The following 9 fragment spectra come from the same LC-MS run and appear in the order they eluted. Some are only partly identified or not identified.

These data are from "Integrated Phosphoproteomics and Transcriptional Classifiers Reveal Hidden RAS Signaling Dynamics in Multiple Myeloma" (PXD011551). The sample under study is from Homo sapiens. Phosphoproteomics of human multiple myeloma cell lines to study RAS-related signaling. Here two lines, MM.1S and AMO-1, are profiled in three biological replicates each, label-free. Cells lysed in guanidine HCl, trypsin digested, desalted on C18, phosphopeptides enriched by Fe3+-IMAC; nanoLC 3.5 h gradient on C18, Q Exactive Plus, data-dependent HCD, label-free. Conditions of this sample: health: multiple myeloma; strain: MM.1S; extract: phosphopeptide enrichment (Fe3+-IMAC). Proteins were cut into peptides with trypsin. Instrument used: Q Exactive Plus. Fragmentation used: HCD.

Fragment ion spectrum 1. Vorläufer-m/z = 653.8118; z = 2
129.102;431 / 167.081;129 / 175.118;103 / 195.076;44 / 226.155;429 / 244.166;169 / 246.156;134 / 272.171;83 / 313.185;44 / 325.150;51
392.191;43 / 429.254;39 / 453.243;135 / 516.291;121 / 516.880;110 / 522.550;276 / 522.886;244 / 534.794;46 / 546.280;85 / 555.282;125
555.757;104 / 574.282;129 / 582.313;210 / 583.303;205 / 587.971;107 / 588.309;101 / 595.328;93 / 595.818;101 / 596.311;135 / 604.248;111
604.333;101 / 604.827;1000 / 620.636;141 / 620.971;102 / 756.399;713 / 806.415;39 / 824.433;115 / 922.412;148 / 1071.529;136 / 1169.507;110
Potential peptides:
1. AS[Phospho]PSKPASAPASR (0.85)
2. another sequence or form (0.15)
Calculated mass: 1305.6078 Da | Precursor mass error: +0.9 ppm
Fragment matches: 175.118 is y1; 313.185 is internal PSK; 325.150 is b4-H3PO4; 453.243 is b5-H3PO4; 534.794 is y11^2; 588.309 is y6; 604.827 is parent-H3PO4^2; 756.399 is y8

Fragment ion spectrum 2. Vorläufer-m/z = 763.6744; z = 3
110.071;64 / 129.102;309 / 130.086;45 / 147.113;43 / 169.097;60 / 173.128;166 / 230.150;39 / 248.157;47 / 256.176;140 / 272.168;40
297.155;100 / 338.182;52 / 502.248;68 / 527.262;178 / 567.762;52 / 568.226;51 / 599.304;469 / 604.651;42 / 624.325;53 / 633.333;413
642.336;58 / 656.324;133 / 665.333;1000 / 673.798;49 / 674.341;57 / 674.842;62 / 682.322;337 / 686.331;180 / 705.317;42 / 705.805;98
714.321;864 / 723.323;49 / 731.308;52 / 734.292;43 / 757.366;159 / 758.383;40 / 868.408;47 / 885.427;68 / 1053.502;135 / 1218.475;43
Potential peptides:
1. SIHKS[Phospho]SQDGDTPAQASPPEEK (0.40)
2. SIHKSS[Phospho]QDGDTPAQASPPEEK (0.35)
3. SIHKSSQDGDT[Phospho]PAQASPPEEK (0.10)
4. another sequence or form (0.15)
Fragment matches, assuming the first: 110.071 is imm. H; 129.102 is y1-H2O; 130.086 is y1-NH3; 147.113 is y1; 173.128 is a2; 297.155 is internal PAQ; 338.182 is b3; 502.248 is y4; 527.262 is y10^2; 568.226 is b10^2; 599.304 is y5; 686.331 is y6; 757.366 is y7; 868.408 is y8-NH3; 885.427 is y8; 1053.502 is y10; 1218.475 is b11-H2O

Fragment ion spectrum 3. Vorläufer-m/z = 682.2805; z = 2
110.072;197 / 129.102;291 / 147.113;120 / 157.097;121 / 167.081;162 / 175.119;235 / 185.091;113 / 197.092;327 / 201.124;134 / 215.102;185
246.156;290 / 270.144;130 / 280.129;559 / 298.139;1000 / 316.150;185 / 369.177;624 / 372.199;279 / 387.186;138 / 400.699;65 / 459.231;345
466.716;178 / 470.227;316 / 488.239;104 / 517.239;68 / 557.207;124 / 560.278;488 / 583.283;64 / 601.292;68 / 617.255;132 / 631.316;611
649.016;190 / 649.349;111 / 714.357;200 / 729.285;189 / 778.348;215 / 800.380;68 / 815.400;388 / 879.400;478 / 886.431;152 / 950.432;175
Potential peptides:
1. [Acetyl]-ATTATM[Oxidation]ATSGS[Phospho]AR (0.90)
2. [Acetyl]-ATTATM[Oxidation]ATS[Phospho]GSAR (0.05)
Calculated mass: 1362.5487 Da | Precursor mass error: -1.6 ppm
Fragment matches, assuming the first: 175.119 is y1; 197.092 is b2-H2O; 215.102 is b2; 246.156 is y2; 298.139 is b3-H2O; 316.150 is b3; 369.177 is b4-H2O; 372.199 is y4-H3PO4; 387.186 is b4; 459.231 is y5-H3PO4; 470.227 is b5-H2O; 488.239 is b5; 557.207 is y5; 560.278 is y6-H3PO4; 617.255 is b6-H2O; 631.316 is y7-H3PO4; 729.285 is y7; 778.348 is y8-H3PO4; 879.400 is y9-H3PO4; 950.432 is y10-H3PO4

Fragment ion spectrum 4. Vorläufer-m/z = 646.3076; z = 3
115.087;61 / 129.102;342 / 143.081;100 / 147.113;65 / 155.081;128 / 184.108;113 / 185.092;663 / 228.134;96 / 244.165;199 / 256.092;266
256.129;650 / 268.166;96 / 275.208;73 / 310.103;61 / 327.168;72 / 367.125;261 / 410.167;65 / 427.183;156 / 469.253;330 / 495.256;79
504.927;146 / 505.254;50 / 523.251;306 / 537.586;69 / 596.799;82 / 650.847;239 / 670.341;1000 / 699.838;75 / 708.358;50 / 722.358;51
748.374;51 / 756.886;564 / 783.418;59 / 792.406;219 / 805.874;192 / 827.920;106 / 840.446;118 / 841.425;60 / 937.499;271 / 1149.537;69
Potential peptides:
1. [Acetyl]-AAAAPDSRVS[Phospho]EEENLKK (0.50)
2. [Acetyl]-AAAAPDS[Phospho]RVSEEENLKK (0.40)
Fragment matches, assuming the first: 115.087 is internal AA-CO; 129.102 is y1-H2O; 143.081 is internal AA; 147.113 is y1; 185.092 is b2; 228.134 is a3; 256.129 is b3; 275.208 is y2; 327.168 is b4; 650.847 is y11-H3PO4^2; 699.838 is y11^2; 708.358 is y12-H3PO4^2; 756.886 is y13-H3PO4^2; 792.406 is y14-H3PO4^2; 805.874 is y13^2; 827.920 is y15-H3PO4^2

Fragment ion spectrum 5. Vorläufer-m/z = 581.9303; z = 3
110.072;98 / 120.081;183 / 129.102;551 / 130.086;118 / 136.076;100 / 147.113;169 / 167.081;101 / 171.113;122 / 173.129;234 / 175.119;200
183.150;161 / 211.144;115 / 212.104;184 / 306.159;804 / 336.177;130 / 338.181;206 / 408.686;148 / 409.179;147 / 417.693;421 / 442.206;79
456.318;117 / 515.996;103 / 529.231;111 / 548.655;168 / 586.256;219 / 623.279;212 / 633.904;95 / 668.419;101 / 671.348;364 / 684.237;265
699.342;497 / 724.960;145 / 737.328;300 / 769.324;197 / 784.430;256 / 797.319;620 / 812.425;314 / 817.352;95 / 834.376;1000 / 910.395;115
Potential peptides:
1. RSES[Phospho]SGILPNTTDMR (0.45)
2. RS[Phospho]ESSGILPNTTDMR (0.35)
3. RSESS[Phospho]GILPNTTDMR (0.20)
Fragment matches, assuming the first: 171.113 is internal GI; 175.119 is y1; 183.150 is internal LP-CO; 211.144 is internal LP; 212.104 is internal PN; 306.159 is y2; 408.686 is y7-H2O^2; 409.179 is y7-NH3^2; 417.693 is y7^2; 442.206 is b4-H3PO4; 529.231 is b5-H3PO4; 586.256 is b6-H3PO4; 623.279 is y5; 684.237 is b6; 699.342 is b7-H3PO4; 737.328 is y6; 769.324 is a7; 797.319 is b7; 812.425 is b8-H3PO4; 817.352 is y7-NH3; 834.376 is y7; 910.395 is b8

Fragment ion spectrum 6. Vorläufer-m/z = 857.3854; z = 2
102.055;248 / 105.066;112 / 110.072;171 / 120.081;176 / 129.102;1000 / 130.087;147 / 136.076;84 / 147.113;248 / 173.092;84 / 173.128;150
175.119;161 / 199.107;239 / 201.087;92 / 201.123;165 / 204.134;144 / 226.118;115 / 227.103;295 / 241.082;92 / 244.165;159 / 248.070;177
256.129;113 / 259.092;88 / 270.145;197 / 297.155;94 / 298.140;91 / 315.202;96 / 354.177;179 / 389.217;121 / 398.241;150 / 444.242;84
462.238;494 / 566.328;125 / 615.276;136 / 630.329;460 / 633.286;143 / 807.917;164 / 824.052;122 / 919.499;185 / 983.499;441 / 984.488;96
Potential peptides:
1. SLSFS[Phospho]EPQQPAPAM[Oxidation]K (0.50)
2. SLS[Phospho]FSEPQQPAPAM[Oxidation]K (0.35)
3. another sequence or form (0.15)
Fragment matches, assuming the first: 102.055 is imm. E; 120.081 is imm. F; 129.102 is y1-H2O; 130.087 is y1-NH3; 147.113 is y1; 173.128 is a2; 201.123 is b2; 270.145 is b3-H2O; 297.155 is internal QPA; 354.177 is internal PQQ; 398.241 is y4-CH4SO; 462.238 is y4; 566.328 is y6-CH4SO; 630.329 is y6; 633.286 is b6-H3PO4; 919.499 is y9-CH4SO; 983.499 is y9

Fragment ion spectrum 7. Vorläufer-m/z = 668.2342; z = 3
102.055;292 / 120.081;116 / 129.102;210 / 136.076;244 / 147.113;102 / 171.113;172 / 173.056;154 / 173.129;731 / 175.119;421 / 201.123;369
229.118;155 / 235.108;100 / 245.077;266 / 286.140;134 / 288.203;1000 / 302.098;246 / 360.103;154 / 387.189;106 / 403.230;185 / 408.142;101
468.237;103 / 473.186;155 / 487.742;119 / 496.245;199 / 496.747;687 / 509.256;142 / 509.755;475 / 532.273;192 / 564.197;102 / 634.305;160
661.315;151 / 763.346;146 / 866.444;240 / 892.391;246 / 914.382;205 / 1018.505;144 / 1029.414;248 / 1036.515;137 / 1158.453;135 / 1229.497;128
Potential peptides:
1. IGDEYAEDS[Phospho]S[Phospho]DEEDIR (0.98)
Calculated mass: 2001.6766 Da | Precursor mass error: +2.1 ppm | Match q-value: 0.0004
Fragment matches: 102.055 is imm. E; 136.076 is imm. Y; 171.113 is b2; 175.119 is y1; 286.140 is b3; 288.203 is y2; 302.098 is internal GDE; 403.230 is y3; 408.142 is internal DEY; 532.273 is y4; 564.197 is y9-H3PO4^2; 661.315 is y5

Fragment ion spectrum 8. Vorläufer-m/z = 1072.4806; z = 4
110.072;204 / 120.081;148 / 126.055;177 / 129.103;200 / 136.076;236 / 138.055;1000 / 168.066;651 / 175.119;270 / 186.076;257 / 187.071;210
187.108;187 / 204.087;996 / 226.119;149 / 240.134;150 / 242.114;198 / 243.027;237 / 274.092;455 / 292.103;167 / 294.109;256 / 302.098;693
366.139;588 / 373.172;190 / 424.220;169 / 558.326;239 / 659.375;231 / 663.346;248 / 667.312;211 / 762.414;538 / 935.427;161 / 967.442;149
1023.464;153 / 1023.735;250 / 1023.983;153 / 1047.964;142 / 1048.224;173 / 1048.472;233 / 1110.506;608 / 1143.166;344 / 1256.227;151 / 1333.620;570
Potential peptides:
1. SGPLS[Phospho]PAAVPGNQMPPRPPSGQSDS[Phospho]IMHPSMNQSSIAQDR (0.20)
2. SGPLS[Phospho]PAAVPGNQMPPRPPSGQS[Phospho]DSIMHPSMNQSSIAQDR (0.20)
3. SGPLS[Phospho]PAAVPGNQMPPRPPS[Phospho]GQSDSIMHPSMNQSSIAQDR (0.15)
4. another sequence or form (0.45)
Fragment matches, assuming the first: 110.072 is imm. H; 175.119 is y1; 240.134 is internal PAA; 242.114 is b3; 424.220 is b5-H3PO4; 663.346 is b8-H3PO4; 667.312 is y12^2; 762.414 is b9-H3PO4; 967.442 is y26^3; 1110.506 is b12-H2O; 1143.166 is y31^3; 1333.620 is y12

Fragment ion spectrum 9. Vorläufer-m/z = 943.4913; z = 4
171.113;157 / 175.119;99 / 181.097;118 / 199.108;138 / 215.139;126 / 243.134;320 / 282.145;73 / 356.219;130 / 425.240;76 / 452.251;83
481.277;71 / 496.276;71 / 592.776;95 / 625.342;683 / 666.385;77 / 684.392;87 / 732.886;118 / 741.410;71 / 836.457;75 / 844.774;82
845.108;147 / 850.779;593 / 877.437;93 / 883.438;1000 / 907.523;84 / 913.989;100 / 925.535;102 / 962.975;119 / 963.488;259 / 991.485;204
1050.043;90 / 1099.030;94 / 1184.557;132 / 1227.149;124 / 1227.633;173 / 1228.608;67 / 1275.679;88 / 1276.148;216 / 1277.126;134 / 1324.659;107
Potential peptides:
1. LELASLGLGAPTPPSGLSQGPTSWLRPPPTS[Phospho]PGPQAR (0.80)
2. LELASLGLGAPTPPSGLSQGPTSWLRPPPT[Phospho]SPGPQAR (0.10)
Fragment matches, assuming the first: 171.113 is internal LG; 175.119 is y1; 181.097 is internal PT-H2O; 199.108 is internal PT; 215.139 is a2; 243.134 is b2; 282.145 is internal PPS; 356.219 is b3; 452.251 is internal PPSGL; 496.276 is b5-H2O; 592.776 is y11^2; 625.342 is y6; 666.385 is b7-H2O; 684.392 is b7; 883.438 is y25^3; 907.523 is b10-H2O; 913.989 is y17-H3PO4^2; 925.535 is b10; 962.975 is y17^2; 991.485 is y18^2; 1050.043 is y20-H3PO4^2; 1099.030 is y20^2; 1324.659 is y25^2